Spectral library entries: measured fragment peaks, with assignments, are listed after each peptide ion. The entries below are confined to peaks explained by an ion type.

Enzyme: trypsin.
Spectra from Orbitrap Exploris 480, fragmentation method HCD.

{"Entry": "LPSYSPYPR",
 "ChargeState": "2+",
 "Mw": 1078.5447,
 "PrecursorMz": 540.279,
 "mz_array": [136.075,157.097,167.081,175.119,183.149,185.092,211.144,223.107,251.102,255.145,266.647,272.172,280.165,298.176,310.163,330.144,338.134,348.155,426.205,435.187,435.234,474.731,483.737,515.259,532.287,619.319,782.382,851.403,869.414,948.455,966.466],
 "intensity_array": [11.54,16.91,4.95,2.57,14.56,23.85,10.63,5.82,4.05,8.90,2.96,6.47,2.15,5.08,1.35,7.90,1.76,6.19,3.98,7.37,2.48,5.15,47.22,2.03,46.51,41.09,45.63,6.99,100.00,1.49,29.08],
 "assignment": ["immonium Y","internal-PS-CO","internal-PS-H2O","y1","a2","internal-PS","b2","internal-SY-CO","internal-SY","y2-NH3","y4++","y2","b3-H2O","b3","y5++","internal-PSY-H2O","internal-SYS","internal-PSY","y7-H2O++","internal-PSYS","y3","y8-H2O++","y8++","y4-NH3","y4","y5","y6","y7-H2O","y7","y8-H2O","y8"]}
ID confidence: 99%

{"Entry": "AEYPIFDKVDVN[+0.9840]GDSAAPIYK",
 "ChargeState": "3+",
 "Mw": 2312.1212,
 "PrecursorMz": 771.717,
 "mz_array": [120.081,129.102,130.086,136.075,147.113,173.092,183.149,201.087,211.144,261.124,310.176,374.207,473.239,490.265,520.312,591.358,601.337,662.387,700.404,749.421,864.450,870.424,921.461,926.970,927.473,975.505,1036.492,1135.564,1250.592,1349.659],
 "intensity_array": [7.39,21.66,6.27,100.00,9.98,30.15,33.40,50.73,23.23,6.85,21.36,6.77,8.85,7.35,39.65,7.79,8.44,7.21,8.50,12.19,6.49,22.25,18.21,6.99,9.69,18.42,34.91,7.01,16.99,11.55],
 "assignment": ["immonium F","y1-H2O","y1-NH3","immonium Y","y1","a2","internal-PI-CO","b2","internal-PI","internal-YP","y2","internal-YPI","internal-PIFD","internal-FDKV","y4","y5","internal-PIFDK","y6","internal-PIFDKV","y7","y8","y16++","y9","y17++","y17++ M+1","y18++","y10","y11","y12","y13"]}
ID confidence: 99%

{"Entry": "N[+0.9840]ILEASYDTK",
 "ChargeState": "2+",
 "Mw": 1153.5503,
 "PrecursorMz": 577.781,
 "mz_array": [129.102,136.075,147.112,201.123,215.139,229.118,230.150,243.134,248.160,342.201,363.186,366.129,526.250,613.281,684.319,792.381,795.350,813.361,908.434,926.445],
 "intensity_array": [9.91,6.24,6.69,100.00,15.70,31.47,3.75,12.65,23.17,4.94,9.15,3.69,6.60,13.32,32.86,8.72,8.53,30.32,3.35,36.72],
 "assignment": ["y1-H2O","immonium Y","y1","a2","internal-LE-CO","b2","y2-H2O","internal-LE","y2","b3","y3","internal-SYD","y4","y5","y6","b7","y7-H2O","y7","y8-H2O","y8"]}
ID confidence: 95%

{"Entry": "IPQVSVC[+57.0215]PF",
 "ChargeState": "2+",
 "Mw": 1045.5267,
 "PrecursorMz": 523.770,
 "mz_array": [120.081,133.043,166.086,211.144,226.118,258.090,263.139,325.187,339.202,347.138,405.161,410.277,412.221,423.169,438.271,507.290,511.286,596.376,606.360,624.370,671.319,756.406,784.398],
 "intensity_array": [7.68,25.15,2.61,2.52,19.24,1.81,100.00,24.26,7.09,1.92,2.58,2.67,6.29,4.68,10.14,7.70,4.04,5.55,13.40,10.78,3.40,2.86,6.41],
 "assignment": ["immonium F","immonium C(cam)","y1","b2","internal-PQ","internal-C[+57.0215]P","y2","internal-PQV","b3","internal-SVC[+57.0215]","y3-H2O","a4","internal-PQVS","y3","b4","b5-H2O","internal-PQVSV","a6","b6-H2O","b6","internal-PQVSVC[+57.0215]","a7","b7"]}
ID confidence: 99%